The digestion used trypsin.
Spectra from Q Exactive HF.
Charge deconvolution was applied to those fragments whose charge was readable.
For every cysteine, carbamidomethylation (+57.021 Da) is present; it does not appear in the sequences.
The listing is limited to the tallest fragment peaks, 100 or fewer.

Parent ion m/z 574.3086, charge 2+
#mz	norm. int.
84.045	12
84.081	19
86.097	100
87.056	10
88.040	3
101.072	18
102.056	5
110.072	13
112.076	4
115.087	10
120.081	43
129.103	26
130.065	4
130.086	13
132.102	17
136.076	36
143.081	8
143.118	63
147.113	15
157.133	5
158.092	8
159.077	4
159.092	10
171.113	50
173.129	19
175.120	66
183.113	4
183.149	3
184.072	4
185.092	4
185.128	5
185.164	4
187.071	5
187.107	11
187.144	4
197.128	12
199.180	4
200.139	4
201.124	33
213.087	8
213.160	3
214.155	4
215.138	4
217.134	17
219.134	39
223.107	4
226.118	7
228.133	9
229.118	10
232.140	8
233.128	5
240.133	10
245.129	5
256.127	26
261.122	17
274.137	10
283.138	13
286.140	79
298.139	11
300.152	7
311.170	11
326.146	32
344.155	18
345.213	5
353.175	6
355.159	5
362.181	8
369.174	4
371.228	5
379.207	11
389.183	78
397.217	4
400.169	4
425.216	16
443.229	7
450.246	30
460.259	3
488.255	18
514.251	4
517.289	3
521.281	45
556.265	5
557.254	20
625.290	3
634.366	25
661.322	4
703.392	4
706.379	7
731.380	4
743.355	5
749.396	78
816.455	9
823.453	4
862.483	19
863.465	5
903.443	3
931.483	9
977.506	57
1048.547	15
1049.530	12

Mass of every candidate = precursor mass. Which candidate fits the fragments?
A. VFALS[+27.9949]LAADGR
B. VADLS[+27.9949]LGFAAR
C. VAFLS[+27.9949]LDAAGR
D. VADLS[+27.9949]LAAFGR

Choose D, VADLS[+27.9949]LAAFGR. How many b and y ions match? 4 for A, 10 for B, 6 for C and 13 for D.

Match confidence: very likely
Peaks accounted for: 175.120 is y1, 232.140 is y2, 379.207 is y3, 450.246 is y4, 521.281 is y5, 634.366 is y6, 749.396 is y7, 862.483 is y8, 977.506 is y9, 1048.547 is y10, 171.113 is b2, 286.140 is b3, 514.251 is b5, 158.092 is y1-NH3, 362.181 is y3-NH3, 731.380 is y7-H2O, 143.118 is a2, 115.087 is AA-CO internal, 143.081 is AA internal, 157.133 is LA-CO internal, 159.077 is AD-CO internal, 185.128 is LA internal, 187.071 is AD internal, 201.124 is DL-CO internal, 229.118 is DL internal, 86.097 is L/I immonium, 88.040 is D immonium, 120.081 is F immonium